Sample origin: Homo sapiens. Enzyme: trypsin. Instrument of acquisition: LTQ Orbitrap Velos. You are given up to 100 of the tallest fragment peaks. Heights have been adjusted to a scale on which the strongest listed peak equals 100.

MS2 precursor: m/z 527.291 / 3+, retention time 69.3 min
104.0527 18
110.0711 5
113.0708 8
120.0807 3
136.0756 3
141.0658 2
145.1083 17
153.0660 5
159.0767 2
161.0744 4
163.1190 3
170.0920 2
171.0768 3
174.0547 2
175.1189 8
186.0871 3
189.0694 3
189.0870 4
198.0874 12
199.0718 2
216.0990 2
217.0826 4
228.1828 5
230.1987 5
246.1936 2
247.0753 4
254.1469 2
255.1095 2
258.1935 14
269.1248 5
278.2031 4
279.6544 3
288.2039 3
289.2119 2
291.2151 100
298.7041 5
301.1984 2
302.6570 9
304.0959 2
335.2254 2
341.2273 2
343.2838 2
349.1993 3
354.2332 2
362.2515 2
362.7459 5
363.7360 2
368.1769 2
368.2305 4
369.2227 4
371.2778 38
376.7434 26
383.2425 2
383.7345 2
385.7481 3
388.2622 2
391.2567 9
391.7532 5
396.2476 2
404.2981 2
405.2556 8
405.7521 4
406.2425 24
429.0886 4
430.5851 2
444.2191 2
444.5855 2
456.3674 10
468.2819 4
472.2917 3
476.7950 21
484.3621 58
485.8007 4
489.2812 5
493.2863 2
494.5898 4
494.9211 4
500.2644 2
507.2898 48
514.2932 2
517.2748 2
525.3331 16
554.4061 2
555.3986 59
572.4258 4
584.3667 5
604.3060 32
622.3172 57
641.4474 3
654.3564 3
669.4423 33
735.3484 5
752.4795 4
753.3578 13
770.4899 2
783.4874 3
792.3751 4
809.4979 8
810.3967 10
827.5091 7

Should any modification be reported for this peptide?
The answer is yes: an iTRAQ 4-plex tag on the N-terminus and an iTRAQ 4-plex tag on K12.

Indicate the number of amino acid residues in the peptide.
12 amino acid residues.

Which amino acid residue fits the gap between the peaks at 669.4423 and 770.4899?
The two peaks differ by 101.0476; this matches threonine (T), residue mass 101.0477.

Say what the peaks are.
291.2151 y1 | 555.3986 b4 | 484.3621 b3 | 622.3172 y4 | 507.2898 y3 | 371.2778 b2 | 669.4423 b5 | 604.3060 y4-H2O | 406.2425 y2 | 104.0527 imm. M | 145.1083 whole tag | 258.1935 b1 | 753.3578 y5 | 198.0874 int. NT-H2O | 456.3674 a3 | 302.6570 y4-H2O^2+ | 809.4979 b7-H2O | 827.5091 b7 | 735.3484 y5-H2O | 489.2812 y3-H2O | 230.1987 a1 | 247.0753 int. MD | 792.3751 y6-H2O | 161.0744 int. GM-CO | 217.0826 int. DT | 189.0870 int. DT-CO | 752.4795 b6-H2O | 186.0871 int. AN | 641.4474 a5 | 189.0694 int. GM | 304.0959 int. GMD | 159.0767 int. TG | 216.0990 int. NT | 368.1769 y5-H2O^2+ | 199.0718 int. DT-H2O | 770.4899 b6 | 141.0658 int. TG-H2O | 343.2838 a2 | 254.1469 y3^2+

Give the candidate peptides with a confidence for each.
{"(itraq4)-ILIANTGMDTDK(itraq4)": 0.99}

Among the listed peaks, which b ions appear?
b1, b2, b3, b4, b5, b6 and b7.

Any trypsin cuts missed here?
There are none.

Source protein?
T-complex protein 1 subunit beta (CCT2, P78371), residues 237 to 248.

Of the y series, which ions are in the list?
y1, y2, y3, y4 and y5.